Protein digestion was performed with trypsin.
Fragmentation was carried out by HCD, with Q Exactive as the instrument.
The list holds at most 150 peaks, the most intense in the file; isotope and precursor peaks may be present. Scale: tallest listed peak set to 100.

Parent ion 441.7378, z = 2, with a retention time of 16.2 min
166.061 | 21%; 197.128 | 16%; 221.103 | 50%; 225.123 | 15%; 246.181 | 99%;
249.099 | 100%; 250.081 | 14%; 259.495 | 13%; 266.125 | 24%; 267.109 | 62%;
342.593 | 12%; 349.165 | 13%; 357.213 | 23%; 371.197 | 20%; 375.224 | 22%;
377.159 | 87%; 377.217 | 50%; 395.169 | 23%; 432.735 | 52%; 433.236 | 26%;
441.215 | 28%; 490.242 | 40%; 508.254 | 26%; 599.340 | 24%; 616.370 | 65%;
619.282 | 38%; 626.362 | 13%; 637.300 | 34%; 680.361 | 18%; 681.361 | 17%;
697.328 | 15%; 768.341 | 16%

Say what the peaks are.
y2+ (246.181), b2-H2O+ (249.099), int. HQ (266.125), b2+ (267.109), y3-H2O+ (357.213), y3+ (375.224), b3-H2O+ (377.159), y6++ (377.217), b3+ (395.169), parent-H2O++ (432.735), parent-H2O++ iso1 (433.236), b4-H2O+ (490.242), b4+ (508.254), y5-NH3+ (599.340), y5+ (616.370), b5-H2O+ (619.282), b5+ (637.300)

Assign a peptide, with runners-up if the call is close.
  EHQIEVK, probability 99%

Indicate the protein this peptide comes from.
Translation initiation factor IF-3 (infC, O67653), residues 84 to 90.

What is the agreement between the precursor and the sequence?
Computed m/z 441.7376, giving +0.4 ppm error.

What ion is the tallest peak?
m/z 249.099 represents b2-H2O+, namely the first 2 residues (EH), charge 1+ after loss of water.